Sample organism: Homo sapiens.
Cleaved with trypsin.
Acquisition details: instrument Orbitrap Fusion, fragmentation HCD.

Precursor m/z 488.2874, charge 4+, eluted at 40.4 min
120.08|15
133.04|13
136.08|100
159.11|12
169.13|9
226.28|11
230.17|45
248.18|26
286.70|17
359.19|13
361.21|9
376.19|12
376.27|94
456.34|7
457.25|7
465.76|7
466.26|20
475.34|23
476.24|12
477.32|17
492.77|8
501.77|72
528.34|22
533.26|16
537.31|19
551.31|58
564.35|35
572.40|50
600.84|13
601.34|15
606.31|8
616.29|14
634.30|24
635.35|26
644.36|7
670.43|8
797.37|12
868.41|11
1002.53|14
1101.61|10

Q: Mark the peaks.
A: 376.27 -> y1, 477.32 -> y2, 564.35 -> y3, 359.19 -> b4^2, 466.26 -> b6^2, 1002.53 -> b7, 501.77 -> b7^2, 1101.61 -> b8, 551.31 -> b8^2, 600.84 -> b9^2, 644.36 -> b10^2, 457.25 -> b6-18^2, 492.77 -> b7-18^2, 635.35 -> b10-18^2, 230.17 -> tag ion, 601.34 -> b9^2+i

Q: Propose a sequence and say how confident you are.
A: [TMT6plex]-SREDLTAVVSVSTK[TMT6plex] (prob. 99%)

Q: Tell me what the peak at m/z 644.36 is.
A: Peak m/z 644.36 -> b10^2: the first 10 residues (SREDLTAVVS), charge 2+.

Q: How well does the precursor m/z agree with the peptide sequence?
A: The calculated m/z is 488.2873, so the error is +0.3 ppm.